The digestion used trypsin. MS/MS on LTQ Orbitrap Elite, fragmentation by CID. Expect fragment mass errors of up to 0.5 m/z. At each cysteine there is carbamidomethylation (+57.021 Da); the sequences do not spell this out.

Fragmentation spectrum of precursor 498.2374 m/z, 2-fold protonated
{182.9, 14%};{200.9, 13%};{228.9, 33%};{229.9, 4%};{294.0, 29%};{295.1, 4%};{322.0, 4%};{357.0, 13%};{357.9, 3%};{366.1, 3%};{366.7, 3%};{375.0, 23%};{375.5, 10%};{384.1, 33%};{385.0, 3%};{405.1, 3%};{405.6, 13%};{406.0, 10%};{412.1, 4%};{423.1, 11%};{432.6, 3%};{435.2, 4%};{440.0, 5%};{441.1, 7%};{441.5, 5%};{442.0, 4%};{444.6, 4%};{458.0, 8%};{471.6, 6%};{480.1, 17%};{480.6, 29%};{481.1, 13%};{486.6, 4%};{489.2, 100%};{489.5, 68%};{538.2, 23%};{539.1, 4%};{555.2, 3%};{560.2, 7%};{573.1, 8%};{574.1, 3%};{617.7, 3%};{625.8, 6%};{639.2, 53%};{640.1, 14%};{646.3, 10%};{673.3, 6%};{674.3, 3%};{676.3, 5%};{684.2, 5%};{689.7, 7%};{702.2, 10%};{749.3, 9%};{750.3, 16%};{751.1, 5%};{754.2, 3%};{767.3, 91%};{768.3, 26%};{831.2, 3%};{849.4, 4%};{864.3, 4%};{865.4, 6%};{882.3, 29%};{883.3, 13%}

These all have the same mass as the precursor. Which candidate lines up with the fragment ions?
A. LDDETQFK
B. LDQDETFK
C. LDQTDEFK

LDQTDEFK, listed as C. Matches among the b and y ions: 9 for A, 10 for B and 14 for C.

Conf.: confident, 99%
Peak annotations:
- 294.0: y2
- 423.1: y3
- 538.2: y4
- 639.2: y5
- 767.3: y6
- 384.1: y6^2+
- 882.3: y7
- 228.9: b2
- 357.0: b3
- 458.0: b4
- 573.1: b5
- 702.2: b6
- 849.4: b7
- 405.1: y3-18
- 406.0: y3-17
- 749.3: y6-18
- 750.3: y6-17
- 864.3: y7-18
- 440.0: b4-18
- 441.1: b4-17
- 555.2: b5-18
- 684.2: b6-18
- 831.2: b7-18
- 200.9: a2
- 489.2: p-18^2+
- 357.9: b3 M+1
- 539.1: y4 M+1
- 574.1: b5 M+1
- 640.1: y5 M+1
- 751.1: y6-17 M+1
- 768.3: y6 M+1
- 883.3: y7 M+1